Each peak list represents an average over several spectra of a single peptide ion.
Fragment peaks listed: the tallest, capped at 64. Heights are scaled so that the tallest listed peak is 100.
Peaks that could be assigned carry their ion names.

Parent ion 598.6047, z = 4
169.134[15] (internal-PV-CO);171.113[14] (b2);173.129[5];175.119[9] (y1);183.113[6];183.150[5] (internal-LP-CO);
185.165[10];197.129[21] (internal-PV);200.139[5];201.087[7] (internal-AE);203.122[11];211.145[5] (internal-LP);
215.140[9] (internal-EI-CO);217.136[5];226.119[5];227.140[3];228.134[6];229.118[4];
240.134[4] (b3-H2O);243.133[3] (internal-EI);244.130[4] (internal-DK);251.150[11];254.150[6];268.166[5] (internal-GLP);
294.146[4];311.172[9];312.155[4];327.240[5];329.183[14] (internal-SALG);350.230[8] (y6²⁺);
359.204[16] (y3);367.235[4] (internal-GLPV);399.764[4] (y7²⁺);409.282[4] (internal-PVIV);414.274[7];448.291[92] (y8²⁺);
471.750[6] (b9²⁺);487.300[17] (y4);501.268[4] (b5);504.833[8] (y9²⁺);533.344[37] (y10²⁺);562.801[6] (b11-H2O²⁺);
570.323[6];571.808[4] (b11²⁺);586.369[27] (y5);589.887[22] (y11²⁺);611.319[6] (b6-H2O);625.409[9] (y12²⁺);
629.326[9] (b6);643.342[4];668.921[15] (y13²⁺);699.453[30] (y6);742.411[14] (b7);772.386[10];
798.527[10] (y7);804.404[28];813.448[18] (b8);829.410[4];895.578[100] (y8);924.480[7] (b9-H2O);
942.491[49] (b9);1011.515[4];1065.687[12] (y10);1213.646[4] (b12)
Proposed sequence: GLSDKQLAEISALGLPVIVKPSR
Posterior probability: 99%
Elemental formula: C107H187N29O32
Backbone bonds with an ion: 18 of 22
From protein: D-alanine--D-alanine ligase B (ddlB, P07862)
Organism: Escherichia coli
Order not shown by the fragments: G1-L2, S3-K5, P21-S22

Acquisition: The sample was obtained from Escherichia coli. Fragmentation by HCD.